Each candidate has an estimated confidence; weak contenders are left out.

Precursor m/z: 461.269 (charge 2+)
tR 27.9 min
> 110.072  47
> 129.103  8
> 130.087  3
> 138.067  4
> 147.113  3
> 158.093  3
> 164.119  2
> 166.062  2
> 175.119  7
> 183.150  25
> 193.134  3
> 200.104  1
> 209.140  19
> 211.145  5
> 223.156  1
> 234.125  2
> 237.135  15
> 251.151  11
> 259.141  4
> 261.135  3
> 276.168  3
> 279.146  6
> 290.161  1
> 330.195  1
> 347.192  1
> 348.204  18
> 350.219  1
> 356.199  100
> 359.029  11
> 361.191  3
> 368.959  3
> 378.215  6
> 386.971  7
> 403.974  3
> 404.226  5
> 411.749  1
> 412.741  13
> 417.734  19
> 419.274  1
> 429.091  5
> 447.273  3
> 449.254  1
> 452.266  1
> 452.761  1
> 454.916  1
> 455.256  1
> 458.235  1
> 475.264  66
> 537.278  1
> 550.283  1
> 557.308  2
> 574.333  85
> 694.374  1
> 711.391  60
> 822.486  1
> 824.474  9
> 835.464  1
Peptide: PLHVAQTR, probability 0.99
Modifications: none | Share of listed intensity explained: 83% | Backbone bonds with an ion: 7 of 7 | Taxon: Homo sapiens | Precursor neutral mass: 920.523 Da
Explained peaks: 356.20 y6 2+, 574.33 y5, 475.26 y4, 711.39 y6, 110.07 Imm-H, 183.15 a2, 209.14 internal HV-CO, 348.20 b3, 237.14 internal HV, 412.74 y7 2+, 251.15 internal LH, 824.47 y7, 175.12 y1, 211.15 b2, 404.23 y3, 259.14 y2-NH3, 447.27 b4, 276.17 y2, 158.09 y1-NH3, 193.13 b2-H2O, 557.31 y5-NH3, 350.22 internal LHV, 223.16 internal LH-CO, 452.27 precursor-H2O 2+, 419.27 a4, 200.10 internal AQ, 458.24 y4-NH3, 347.19 y6-H2O 2+, 330.20 b3-H2O

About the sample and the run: The biological source of the sample is Homo sapiens. For these spectra the fragmentation method was HCD.